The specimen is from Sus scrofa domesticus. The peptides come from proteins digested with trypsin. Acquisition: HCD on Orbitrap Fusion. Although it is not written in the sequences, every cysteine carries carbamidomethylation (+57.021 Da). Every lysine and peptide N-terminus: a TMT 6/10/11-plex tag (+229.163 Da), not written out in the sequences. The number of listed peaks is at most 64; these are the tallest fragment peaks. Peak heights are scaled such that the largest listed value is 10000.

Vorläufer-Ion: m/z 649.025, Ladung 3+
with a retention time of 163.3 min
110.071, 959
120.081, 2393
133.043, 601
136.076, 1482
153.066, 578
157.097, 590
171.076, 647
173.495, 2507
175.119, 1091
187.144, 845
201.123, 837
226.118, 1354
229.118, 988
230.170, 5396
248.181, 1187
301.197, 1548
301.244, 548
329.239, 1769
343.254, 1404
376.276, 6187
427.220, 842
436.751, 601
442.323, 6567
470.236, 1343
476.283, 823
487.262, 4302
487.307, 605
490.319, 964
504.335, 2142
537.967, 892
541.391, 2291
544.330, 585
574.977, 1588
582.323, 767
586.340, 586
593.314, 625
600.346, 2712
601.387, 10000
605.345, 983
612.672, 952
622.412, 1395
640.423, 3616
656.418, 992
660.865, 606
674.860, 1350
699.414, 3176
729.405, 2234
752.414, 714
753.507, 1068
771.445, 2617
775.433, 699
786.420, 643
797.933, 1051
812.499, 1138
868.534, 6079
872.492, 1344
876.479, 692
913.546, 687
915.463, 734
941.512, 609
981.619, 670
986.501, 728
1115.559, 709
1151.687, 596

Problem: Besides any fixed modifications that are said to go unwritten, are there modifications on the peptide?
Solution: Nope.

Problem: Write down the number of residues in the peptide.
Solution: It has 15 residues.

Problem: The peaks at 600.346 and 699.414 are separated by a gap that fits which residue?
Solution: Between the peaks lies a gap of 99.068, matching valine (V), for which the residue mass is 99.068.

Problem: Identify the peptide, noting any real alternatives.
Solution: LVVDDTCTLVIPQSR (0.99)

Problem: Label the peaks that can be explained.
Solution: {"imm(C(cam))": 133.043, "y1": 175.119, "whole tag": 230.170, "b1": 343.254, "b2": 442.323, "y4-NH3": 470.236, "y4": 487.262, "b3": 541.391, "y5": 600.346, "b4": 656.418, "y6": 699.414, "b5": 771.445, "y7": 812.499, "b6": 872.492, "y8": 913.546, "b8-H2O": 1115.559}

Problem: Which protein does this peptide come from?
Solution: Titin (A0A480SN35), residues 10948 to 10962 (other genes whose proteins hold it: 19).